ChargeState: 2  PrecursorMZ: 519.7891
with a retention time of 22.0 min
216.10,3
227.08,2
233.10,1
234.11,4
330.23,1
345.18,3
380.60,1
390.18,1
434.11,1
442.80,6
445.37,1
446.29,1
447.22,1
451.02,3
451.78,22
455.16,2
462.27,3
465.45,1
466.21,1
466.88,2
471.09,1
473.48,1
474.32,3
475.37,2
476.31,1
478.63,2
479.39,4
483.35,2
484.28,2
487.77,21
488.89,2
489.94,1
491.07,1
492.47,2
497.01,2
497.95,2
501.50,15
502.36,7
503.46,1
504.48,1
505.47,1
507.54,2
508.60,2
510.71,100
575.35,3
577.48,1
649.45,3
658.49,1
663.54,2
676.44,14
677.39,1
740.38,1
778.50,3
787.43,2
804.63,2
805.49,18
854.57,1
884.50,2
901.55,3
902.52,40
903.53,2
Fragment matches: {"b2-18": 216.10, "b2": 234.11, "b3-18": 345.18, "y7-18^2": 442.80, "y7^2": 451.78, "y3": 462.27, "p-18^2": 510.71, "y4": 575.35, "y5": 676.44, "y5 isotope": 677.39, "y6": 805.49, "y7": 902.52, "y7 isotope": 903.53}
Sequence: K[Label:13C(6)15N(2)]PETINYR[Label:13C(6)15N(4)] - high, 99%
Precursor mass error: +1.1 ppm
Bonds covered: 5 of 7
Precursor neutral mass: 1037.564 Da

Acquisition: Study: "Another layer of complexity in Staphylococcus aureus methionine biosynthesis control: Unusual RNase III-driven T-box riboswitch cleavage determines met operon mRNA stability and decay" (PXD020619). The specimen is from Staphylococcus aureus subsp. aureus str. Newman. Digestion: trypsin. Frag. method: CID. Fragment m/z values are accurate only to about 0.5.